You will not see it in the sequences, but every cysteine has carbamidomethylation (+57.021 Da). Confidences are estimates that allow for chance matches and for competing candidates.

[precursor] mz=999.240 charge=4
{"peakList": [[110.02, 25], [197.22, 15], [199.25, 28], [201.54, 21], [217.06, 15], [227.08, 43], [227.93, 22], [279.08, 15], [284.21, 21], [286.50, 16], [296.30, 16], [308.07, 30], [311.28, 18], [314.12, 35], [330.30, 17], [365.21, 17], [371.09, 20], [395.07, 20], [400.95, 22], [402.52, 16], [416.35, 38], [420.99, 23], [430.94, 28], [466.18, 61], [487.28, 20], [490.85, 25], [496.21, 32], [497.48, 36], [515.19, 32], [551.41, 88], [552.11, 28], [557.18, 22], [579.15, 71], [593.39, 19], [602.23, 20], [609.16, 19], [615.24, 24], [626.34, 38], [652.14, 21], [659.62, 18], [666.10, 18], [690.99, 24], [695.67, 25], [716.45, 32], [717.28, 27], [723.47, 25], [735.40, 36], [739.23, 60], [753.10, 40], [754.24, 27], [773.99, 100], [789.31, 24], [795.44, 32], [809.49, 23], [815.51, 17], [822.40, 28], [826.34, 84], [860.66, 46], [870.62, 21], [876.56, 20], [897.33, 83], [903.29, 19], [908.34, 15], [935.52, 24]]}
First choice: SACM[Oxidation]LSSPESSLTPPLSTNLHLESELDALASLENHVK, probability 90%
Monoisotopic mass: 3992.9347 Da; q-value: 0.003; Observed mass: 3992.931 Da; Order taken from the database: S1-M4, P8-T13, P14-L16, S17-L29, N34-K37
Matched peaks: 773.99 -> y(21)^3; 826.34 -> y(7); 897.33 -> y(8); 579.15 -> b(5); 466.18 -> b(4); 739.23 -> y(6); 753.10 -> b(7); 626.34 -> y(5); 497.48 -> y(4); 110.02 -> Imm-H; 876.56 -> y(24)^3; 609.16 -> y(5)-17; 666.10 -> b(6); 365.21 -> y(3)-18

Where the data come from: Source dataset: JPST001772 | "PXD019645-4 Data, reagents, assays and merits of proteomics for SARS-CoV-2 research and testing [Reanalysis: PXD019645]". Proteins were digested with trypsin. Instrument | Orbitrap Fusion Lumos. Expect fragment mass errors of up to 0.5 m/z.